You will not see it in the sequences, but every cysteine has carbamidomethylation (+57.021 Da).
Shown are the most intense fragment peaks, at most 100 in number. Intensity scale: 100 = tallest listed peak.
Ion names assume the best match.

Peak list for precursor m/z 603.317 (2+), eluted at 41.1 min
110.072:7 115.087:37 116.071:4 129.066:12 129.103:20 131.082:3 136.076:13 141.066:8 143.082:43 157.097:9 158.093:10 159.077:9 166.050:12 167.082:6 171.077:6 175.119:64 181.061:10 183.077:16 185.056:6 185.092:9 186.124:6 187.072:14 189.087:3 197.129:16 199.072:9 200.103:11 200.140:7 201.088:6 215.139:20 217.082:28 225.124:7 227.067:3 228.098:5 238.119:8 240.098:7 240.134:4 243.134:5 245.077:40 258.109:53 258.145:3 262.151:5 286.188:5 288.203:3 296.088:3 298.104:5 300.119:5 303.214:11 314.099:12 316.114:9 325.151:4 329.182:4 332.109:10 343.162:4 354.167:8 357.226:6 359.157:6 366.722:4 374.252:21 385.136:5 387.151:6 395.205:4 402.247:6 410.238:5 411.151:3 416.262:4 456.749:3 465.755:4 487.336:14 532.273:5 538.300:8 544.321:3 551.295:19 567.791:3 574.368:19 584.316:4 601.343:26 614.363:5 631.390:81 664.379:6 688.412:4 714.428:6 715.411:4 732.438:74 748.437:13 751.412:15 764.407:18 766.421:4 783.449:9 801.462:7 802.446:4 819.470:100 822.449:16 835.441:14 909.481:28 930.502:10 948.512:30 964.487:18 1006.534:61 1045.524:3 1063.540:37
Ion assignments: 175.119 (y1+) | 395.205 (y3+) | 551.295 (y5+) | 664.379 (y6+) | 751.412 (y7+) | 822.449 (y8+) | 909.481 (y9+) | 1006.534 (y10+) | 200.103 (b2+) | 158.093 (y1-NH3+) | 183.077 (b2-NH3+) | 136.076 (Y immonium)
Match: AQPSASLGVGYR, probability 99%
Modifications: none; Formula: C52H84N16O17; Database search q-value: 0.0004

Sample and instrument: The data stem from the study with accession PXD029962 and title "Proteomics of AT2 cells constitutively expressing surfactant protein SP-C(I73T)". Organism of origin: Mus musculus. The sample was digested using trypsin. Instrument: Q Exactive HF, HCD.